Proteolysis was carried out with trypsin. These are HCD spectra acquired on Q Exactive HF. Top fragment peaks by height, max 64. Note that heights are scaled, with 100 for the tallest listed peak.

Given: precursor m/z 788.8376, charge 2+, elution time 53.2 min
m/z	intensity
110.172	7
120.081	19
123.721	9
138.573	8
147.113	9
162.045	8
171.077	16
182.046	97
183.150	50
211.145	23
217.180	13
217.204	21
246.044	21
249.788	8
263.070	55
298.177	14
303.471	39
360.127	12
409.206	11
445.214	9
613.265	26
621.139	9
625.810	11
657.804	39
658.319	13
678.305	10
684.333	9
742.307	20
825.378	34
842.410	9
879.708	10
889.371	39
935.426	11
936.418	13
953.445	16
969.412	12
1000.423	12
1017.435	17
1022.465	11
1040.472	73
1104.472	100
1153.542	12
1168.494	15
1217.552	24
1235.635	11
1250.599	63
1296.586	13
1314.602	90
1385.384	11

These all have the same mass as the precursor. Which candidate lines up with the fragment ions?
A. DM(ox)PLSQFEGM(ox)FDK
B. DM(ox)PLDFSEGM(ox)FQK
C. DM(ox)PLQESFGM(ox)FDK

A, peptide DM(ox)PLSQFEGM(ox)FDK.

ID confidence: almost certain
Labelled peaks: 147.113 is y1; 409.206 is y3; 613.265 is y5; 742.307 is y6; 889.371 is y7; 1017.435 is y8; 1104.472 is y9; 1217.552 is y10; 1314.602 is y11; 657.804 is y11^2; 263.070 is b2; 678.305 is y6-CH4SO; 825.378 is y7-CH4SO; 1040.472 is y9-CH4SO; 1250.599 is y11-CH4SO; 1296.586 is y11-H2O; 625.810 is y11-CH4SO^2; 183.150 is internal-PL-CO; 211.145 is internal-PL; 298.177 is internal-PLS; 445.214 is internal-M(ox)PLS; 120.081 is imm(F)